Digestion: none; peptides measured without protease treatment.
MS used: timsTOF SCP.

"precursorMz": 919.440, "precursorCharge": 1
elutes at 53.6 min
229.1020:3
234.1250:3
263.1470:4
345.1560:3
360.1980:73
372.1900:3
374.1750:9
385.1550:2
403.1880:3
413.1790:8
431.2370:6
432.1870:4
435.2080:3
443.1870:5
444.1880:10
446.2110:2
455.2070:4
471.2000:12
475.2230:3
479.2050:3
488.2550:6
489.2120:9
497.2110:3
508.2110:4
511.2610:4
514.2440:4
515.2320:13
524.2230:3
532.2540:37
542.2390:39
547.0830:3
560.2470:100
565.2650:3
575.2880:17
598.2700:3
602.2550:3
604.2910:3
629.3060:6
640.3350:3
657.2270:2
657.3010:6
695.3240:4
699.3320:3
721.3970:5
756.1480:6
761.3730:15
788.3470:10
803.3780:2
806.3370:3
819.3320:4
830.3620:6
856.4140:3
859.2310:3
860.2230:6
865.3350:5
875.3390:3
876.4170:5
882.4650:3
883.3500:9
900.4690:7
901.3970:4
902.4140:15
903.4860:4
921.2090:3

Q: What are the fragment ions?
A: 263.1470 [y2] | 360.1980 [y3] | 431.2370 [y4] | 488.2550 [y5] | 575.2880 [y6] | 761.3730 [y7] | 345.1560 [b3] | 432.1870 [b4] | 489.2120 [b5] | 560.2470 [b6] | 657.3010 [b7] | 788.3470 [b8] | 471.2000 [b5-H2O] | 542.2390 [b6-H2O] | 532.2540 [a6] | 629.3060 [a7] | 902.4140 [p-NH3] | 229.1020 [int. PM]

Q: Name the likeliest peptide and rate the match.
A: SAWSGAPMI 0.99

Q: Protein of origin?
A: Nucleolar MIF4G domain-containing protein 1 (NOM1, Q5C9Z4), residues 614 to 622.

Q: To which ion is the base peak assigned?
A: The peak at m/z 560.2470 is assigned to b6, which represents the first 6 residues (SAWSGA), charge 1+.

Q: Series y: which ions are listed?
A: y2, y3, y4, y5, y6 and y7.

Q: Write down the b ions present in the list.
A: b3, b4, b5, b6, b7 and b8.